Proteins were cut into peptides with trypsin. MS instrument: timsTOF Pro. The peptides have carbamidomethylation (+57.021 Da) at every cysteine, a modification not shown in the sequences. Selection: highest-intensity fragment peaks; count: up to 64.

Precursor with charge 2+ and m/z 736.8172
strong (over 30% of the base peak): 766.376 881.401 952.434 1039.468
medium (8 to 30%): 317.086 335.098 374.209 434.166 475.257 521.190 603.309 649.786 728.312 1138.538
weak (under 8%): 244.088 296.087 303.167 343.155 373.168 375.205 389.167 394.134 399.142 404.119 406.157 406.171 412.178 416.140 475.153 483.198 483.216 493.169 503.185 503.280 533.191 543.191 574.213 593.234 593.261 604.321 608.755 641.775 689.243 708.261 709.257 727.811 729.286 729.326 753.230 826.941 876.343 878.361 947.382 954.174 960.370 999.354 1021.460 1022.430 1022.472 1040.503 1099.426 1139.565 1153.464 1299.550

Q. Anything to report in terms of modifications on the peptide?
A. Modifications to report: none.

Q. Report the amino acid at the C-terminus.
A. That is arginine (R).

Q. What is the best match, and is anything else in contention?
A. SSCVSADYQTAQR
Match confidence: 0.99

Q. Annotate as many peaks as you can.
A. 317.086 is b3-18, 335.098 is b3, 373.168 is internal VSAD, 374.209 is y3, 406.171 is a4, 434.166 is b4, 475.257 is y4, 503.185 is b5-18, 603.309 is y5, 649.786 is y11^2+, 689.243 is b7-18, 727.811 is precursor-18^2+, 766.376 is y6, 881.401 is y7, 952.434 is y8, 1021.460 is y9-18, 1022.472 is y9-18 M+1, 1039.468 is y9, 1099.426 is b10, 1138.538 is y10

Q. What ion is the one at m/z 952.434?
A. m/z 952.434 is y8: the last 8 residues (ADYQTAQR), charge 1+.

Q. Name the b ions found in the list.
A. b3, b4 and b10.

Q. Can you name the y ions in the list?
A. y3, y4, y5, y6, y7, y8, y9, y10 and y11.